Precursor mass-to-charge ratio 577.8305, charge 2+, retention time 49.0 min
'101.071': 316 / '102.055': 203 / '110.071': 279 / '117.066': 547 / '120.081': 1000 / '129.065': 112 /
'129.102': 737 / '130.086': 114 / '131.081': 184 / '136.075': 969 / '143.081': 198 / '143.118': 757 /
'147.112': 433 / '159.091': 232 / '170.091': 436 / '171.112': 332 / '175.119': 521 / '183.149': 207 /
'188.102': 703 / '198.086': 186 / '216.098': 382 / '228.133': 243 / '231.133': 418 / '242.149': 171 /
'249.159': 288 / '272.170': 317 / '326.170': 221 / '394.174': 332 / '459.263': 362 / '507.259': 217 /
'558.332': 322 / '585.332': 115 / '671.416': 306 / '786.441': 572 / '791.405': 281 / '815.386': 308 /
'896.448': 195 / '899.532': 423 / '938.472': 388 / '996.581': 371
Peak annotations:
175.119,y1 +R
459.263,y5
558.332,y6 +V
671.416,y7 +L
786.441,y8 +D
899.532,y9 +L
996.581,y10 +P
131.081,a1
228.133,a2
326.170,internal-PLD
Candidates, best first:
  (cam)-TPLDLVGGAVR - 85%
Formula: C50H87N15O16
Mass error: +0.8 ppm
Share of listed intensity explained: 24%
Observed mass: 1153.646 Da
Residues whose order the peaks leave open: G7-V10

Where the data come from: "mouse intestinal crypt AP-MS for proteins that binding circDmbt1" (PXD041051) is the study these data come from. The sample comes from Mus musculus. Sample details: material: intestinal crypt protein extract; treatment: circDmbt1 RNA probe pull-down; extract: biotin RNA probe pull-down eluate. The digesting enzyme was trypsin. The spectra come from Q Exactive, and fragmentation was by HCD.